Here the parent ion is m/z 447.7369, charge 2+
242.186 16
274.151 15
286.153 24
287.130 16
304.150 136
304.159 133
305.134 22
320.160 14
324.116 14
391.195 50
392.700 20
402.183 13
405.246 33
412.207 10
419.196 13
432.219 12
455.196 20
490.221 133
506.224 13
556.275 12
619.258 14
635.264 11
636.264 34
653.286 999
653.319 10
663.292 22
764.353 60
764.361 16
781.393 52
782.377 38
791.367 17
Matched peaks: 304.159: y2 +ER, 419.196: y3 +D, 490.221: y4 +A, 653.286: y5 +Y, 781.393: y6 +K, 391.195: y6(2+), 242.186: b2 +LK, 405.246: b3 +Y, 286.153: y2-H2O, 287.130: y2-NH3, 636.264: y5-NH3, 764.361: y6-NH3
First choice: LKYADER
How sure: near certain, 99%
Mods: none
Precursor mass error: -1.6 ppm
Bonds covered: 5 of 6
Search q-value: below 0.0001
Order not fixed by the main ion series: E6-R7

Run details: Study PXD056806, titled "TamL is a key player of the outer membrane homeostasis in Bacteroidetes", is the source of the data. Sample species: Flavobacterium johnsoniae. Sample conditions: medium: CYE medium. The digesting enzyme was trypsin. Measurements were performed with timsTOF Pro as the instrument.